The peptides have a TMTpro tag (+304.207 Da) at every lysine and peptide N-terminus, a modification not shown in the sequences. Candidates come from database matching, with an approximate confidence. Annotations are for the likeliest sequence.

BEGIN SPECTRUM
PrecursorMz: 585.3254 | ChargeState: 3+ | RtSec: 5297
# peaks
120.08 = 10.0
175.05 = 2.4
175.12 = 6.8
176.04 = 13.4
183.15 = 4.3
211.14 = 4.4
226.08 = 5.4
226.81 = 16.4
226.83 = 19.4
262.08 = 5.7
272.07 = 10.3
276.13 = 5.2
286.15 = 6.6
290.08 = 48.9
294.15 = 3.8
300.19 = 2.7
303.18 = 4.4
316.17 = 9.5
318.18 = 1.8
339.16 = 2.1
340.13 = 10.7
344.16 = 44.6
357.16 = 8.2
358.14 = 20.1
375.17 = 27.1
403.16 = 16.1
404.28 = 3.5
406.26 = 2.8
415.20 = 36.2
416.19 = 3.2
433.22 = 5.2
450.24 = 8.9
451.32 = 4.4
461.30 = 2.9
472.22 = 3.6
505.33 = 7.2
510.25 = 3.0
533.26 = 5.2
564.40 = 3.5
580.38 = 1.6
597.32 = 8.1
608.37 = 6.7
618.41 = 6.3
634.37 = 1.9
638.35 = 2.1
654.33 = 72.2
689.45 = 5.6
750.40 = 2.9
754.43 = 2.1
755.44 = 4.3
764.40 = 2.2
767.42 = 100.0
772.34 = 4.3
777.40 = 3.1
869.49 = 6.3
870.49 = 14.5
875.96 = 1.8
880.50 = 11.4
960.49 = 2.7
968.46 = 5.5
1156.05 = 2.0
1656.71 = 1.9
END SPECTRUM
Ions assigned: {"y1": 175.12, "y4": 510.25, "y6": 772.34, "y8": 968.46, "y9^2": 533.26, "b1": 406.26, "b2": 505.33, "b3": 618.41, "b4": 689.45, "immonium F": 120.08}
Putative IDs:
* TVIAPPVFDFGMR [0.90]
Mods: only the fixed ones | Precursor mass error: -0.8 ppm | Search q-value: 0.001

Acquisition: The digest was prepared with trypsin. Instrument of acquisition: Orbitrap Fusion Lumos.